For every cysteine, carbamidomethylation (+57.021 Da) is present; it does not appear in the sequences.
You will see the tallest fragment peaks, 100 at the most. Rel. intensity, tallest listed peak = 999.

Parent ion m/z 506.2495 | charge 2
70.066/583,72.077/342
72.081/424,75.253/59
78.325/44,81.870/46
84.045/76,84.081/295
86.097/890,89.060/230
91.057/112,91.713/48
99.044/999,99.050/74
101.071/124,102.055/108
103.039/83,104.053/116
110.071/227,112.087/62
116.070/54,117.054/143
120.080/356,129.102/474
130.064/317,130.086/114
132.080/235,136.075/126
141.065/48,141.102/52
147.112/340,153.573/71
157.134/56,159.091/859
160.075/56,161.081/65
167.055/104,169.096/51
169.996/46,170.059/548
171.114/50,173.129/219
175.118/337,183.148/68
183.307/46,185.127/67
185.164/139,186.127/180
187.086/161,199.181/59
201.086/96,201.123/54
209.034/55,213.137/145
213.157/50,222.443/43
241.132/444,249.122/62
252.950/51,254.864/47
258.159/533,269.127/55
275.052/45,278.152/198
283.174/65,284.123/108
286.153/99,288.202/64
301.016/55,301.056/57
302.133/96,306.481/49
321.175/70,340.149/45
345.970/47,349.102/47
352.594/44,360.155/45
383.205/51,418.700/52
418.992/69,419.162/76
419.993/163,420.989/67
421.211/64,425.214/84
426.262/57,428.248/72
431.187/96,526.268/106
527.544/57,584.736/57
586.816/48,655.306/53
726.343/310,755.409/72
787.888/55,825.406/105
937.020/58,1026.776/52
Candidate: WVAETFMK
Probability correct: 99%
Mods: none | Precursor mass error: -5.0 ppm | Intensity explained: 32% | Protein: Sulfopyruvate decarboxylase, alpha subunit (comD, A0A0K2G8W0) | Location: 139-146 | Measured neutral mass: 1010.484 Da | Residues the ladder does not order: none
Interpreted peaks: 159.091 = Imm-W, 258.159 = a2, 129.102 = y1-H2O, 72.081 = Imm-V, 120.080 = Imm-F, 147.112 = y1, 726.343 = y6, 84.081 = Imm-K-NH3, 278.152 = y2, 104.053 = Imm-M, 130.086 = y1-NH3, 284.123 = int AET-H2O, 102.055 = Imm-E, 526.268 = y4, 825.406 = y7, 286.153 = b2, 302.133 = int AET, 425.214 = y3, 84.045 = Imm-E-H2O, 655.306 = y5

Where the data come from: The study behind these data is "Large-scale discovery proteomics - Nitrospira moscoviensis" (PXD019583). Material from Nitrospira moscoviensis was analysed. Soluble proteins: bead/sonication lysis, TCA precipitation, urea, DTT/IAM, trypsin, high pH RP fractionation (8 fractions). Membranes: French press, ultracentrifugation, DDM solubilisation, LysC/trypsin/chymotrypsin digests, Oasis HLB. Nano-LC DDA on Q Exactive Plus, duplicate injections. Conditions of this sample: run type: fraction series; strain: M-1; genome: NZ_CP011801.1; material: cells; medium: NOB mineral salts medium with nitrite; setting: membrane bioreactor, steady state; extract: soluble protein fraction, high pH reversed-phase fractionated; fraction: high pH fraction 8. The digest was prepared with trypsin.